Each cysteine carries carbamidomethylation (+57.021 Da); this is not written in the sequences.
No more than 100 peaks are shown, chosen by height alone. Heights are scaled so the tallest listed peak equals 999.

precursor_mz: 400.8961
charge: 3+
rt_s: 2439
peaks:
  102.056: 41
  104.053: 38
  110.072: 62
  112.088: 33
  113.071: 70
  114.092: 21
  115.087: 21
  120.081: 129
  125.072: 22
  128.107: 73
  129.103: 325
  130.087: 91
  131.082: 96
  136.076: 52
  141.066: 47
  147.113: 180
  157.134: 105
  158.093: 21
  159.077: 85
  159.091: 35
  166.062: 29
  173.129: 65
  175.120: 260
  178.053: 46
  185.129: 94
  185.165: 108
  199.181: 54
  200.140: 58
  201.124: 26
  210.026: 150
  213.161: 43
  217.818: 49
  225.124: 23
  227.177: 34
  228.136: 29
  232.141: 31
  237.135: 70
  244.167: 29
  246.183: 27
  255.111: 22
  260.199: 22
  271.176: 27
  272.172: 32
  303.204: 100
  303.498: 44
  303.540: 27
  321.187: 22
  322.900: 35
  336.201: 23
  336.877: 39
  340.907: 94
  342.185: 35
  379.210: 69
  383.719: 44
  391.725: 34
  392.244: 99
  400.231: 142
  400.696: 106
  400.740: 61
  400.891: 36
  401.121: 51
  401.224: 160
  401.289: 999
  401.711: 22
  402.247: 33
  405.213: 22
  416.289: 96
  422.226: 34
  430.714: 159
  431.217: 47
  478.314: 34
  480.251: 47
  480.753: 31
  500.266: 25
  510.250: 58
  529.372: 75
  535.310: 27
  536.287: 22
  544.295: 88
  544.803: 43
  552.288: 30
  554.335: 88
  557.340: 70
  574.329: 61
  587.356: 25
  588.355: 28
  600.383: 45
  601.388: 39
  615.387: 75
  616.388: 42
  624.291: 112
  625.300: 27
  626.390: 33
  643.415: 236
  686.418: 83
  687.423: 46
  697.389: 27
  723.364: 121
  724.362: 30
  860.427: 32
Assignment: LKVHVNMFGR
Certainty: secure, 99%
Other possibilities: none
Precursor mass error: +5.6 ppm
Observed mass: 1199.666 Da
Order not fixed by the main ion series: none
Identified fragments:
ion	m/z
imm(M)	104.053
imm(H)	110.072
imm(R-NH3)	112.088
imm(F)	120.081
y1-NH3	158.093
y1	175.120
y2	232.141
int VHV	336.201
y3	379.210
y7++	430.714
y7++ isotope	431.217
b4	478.314
y8++	480.251
y8++ isotope	480.753
y4	510.250
y9++	544.295
y5	624.291
y5 isotope	625.300
y6	723.364
y6 isotope	724.362
y7	860.427

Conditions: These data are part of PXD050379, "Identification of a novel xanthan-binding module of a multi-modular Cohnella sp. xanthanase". The sample comes from Cohnella sp. Culture supernatants in LDS buffer, short NuPAGE run, in-gel trypsin digestion; nanoLC C18 110 min gradient on Q Exactive HF-X, positive DDA HCD; MaxQuant LFQ. Experimental condition: strain: 56 VKM B-36720; genome: JAZDQE000000000; material: culture supernatant (secretome); extract: in-gel tryptic digest. enzyme=trypsin. MS/MS fragmentation: HCD.